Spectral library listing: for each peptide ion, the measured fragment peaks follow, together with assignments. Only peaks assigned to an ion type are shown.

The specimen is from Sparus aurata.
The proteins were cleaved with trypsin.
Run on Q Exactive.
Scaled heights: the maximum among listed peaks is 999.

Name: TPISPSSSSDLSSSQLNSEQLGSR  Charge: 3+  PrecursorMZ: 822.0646
175.070 94 int(SS)
175.118 163 y1
199.106 108 b2
201.122 122 int(IS)
216.097 197 int(SQ)
228.133 102 int(LN)
262.150 127 y2
319.171 381 y3
399.221 239 b4
432.254 166 y4
560.311 185 y5
561.212 117 int(PSSSSD)
689.354 192 y6
776.384 326 y7
872.416 107 y8-H2O
873.402 181 y8-NH3
890.427 999 y8
959.426 529 b10
1003.512 519 y9
1072.510 105 b11
1114.545 106 y10-NH3
1131.566 110 y10
1132.572 114 y10 M+1
1159.541 90 b12
1218.599 105 y11
1305.634 105 y12
Confidence in the match: 99%

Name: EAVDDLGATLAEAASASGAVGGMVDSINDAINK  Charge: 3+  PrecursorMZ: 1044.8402
216.096 79 int(ASG)
244.127 72 y2-NH3
261.154 381 y2
282.143 100 b3-H2O
300.153 82 b3
301.112 76 int(NDA)
330.126 79 int(VDD)
374.237 137 y3
445.273 197 y4
512.195 220 b5-H2O
530.207 99 b5
560.300 117 y5
625.277 97 b6-H2O
643.289 162 b6
674.341 320 y6
682.299 73 b7-H2O
700.306 78 b7
753.333 86 b8-H2O
771.343 170 b8
787.430 82 y7
854.383 143 b9-H2O
872.396 131 b9
874.458 294 y8
967.466 166 b10-H2O
985.476 135 b10
989.483 493 y9
1038.507 103 b11-H2O
1056.515 139 b11
1088.550 365 y10
1219.590 142 y11
1236.591 65 y27-H2O++
1256.587 95 b13
1276.611 366 y12
1327.626 79 b14
1333.632 999 y13
1432.700 226 y14
1560.757 119 y16
1647.784 101 y17
Confidence in the match: 99%

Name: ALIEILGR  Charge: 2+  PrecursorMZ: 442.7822
84.045 66 E-H2O immonium
86.097 999 L/I immonium
102.055 40 E immonium
112.087 16 R-NH3 immonium
143.117 83 int(LG-CO)
157.133 233 a2
158.092 21 y1-NH3
171.112 27 int(LG)
175.118 81 y1
185.128 114 b2
199.180 72 int(LI-CO)
215.138 50 int(IE-CO)
227.174 20 int(LI)
232.139 34 y2
243.133 60 int(IE)
298.211 14 b3
328.197 15 y3-NH3
345.223 40 y3
356.217 13 int(LIE)
458.307 102 y4
569.340 15 y5-H2O
587.349 158 y5
700.432 110 y6
Confidence in the match: 99%

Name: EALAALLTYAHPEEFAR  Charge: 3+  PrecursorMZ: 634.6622
136.075 543 Y immonium
157.133 266 int(AL-CO)
173.091 370 a2
175.118 329 y1
183.075 147 b2-H2O
185.128 237 int(AL)
187.143 115 int(LT-CO)
197.128 121 int(LT-H2O)
199.180 240 int(LL-CO)
201.086 481 b2
215.138 156 int(LT)
227.174 158 int(LL)
256.164 286 int(ALA)
296.159 345 b3-H2O
314.170 155 b3
327.202 100 int(ALAA)
367.195 307 b4-H2O
438.234 136 b5-H2O
443.214 122 y7++
560.265 122 y9++
610.784 216 y10++
667.328 236 y11++
723.872 108 y12++
724.373 175 y12++ M+1
748.358 999 y6
759.388 154 y13++
794.906 123 y14++
956.451 280 y8
1119.516 216 y9
1220.560 195 y10
1221.563 220 y10 M+1
Confidence in the match: 99%